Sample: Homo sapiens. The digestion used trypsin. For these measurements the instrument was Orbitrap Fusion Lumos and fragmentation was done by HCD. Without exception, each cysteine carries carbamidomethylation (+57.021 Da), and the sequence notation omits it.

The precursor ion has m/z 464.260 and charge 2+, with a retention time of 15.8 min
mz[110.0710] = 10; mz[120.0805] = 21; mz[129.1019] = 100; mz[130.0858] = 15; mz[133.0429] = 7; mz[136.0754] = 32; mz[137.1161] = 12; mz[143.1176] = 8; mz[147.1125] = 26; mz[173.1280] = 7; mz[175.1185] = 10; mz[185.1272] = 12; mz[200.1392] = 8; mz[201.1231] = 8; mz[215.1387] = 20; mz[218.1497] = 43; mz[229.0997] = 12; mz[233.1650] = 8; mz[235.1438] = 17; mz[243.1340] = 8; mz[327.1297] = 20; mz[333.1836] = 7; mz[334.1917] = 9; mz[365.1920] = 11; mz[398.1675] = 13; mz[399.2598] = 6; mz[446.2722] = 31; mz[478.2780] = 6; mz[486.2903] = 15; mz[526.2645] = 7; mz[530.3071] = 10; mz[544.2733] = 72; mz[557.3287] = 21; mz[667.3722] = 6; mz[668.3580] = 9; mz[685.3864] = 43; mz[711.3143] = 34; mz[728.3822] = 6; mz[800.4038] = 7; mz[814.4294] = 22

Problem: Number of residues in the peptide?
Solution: 8 residues.

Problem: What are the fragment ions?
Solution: y1 at 185.1272 | a2 at 215.1387 | b2 at 243.1340 | y6-H2O²⁺ at 334.1917 | y3 at 399.2598 | y4 at 486.2903 | y5 at 557.3287 | y6-H2O at 667.3722 | y6-NH3 at 668.3580 | y6 at 685.3864 | y7 at 814.4294

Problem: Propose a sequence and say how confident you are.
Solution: IEQASLTR[+10.0083] (prob. 99%)

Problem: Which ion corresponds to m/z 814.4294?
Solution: You are looking at y7 at m/z 814.4294, which corresponds to the last 7 residues (EQASLTR), charge 1+.

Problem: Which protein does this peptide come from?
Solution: Antiviral innate immune response effector IFIT1 (IFIT1, P09914), residues 408 to 415.

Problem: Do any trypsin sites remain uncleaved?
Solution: Missed cleavages: none.

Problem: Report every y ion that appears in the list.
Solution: y1, y3, y4, y5, y6 and y7.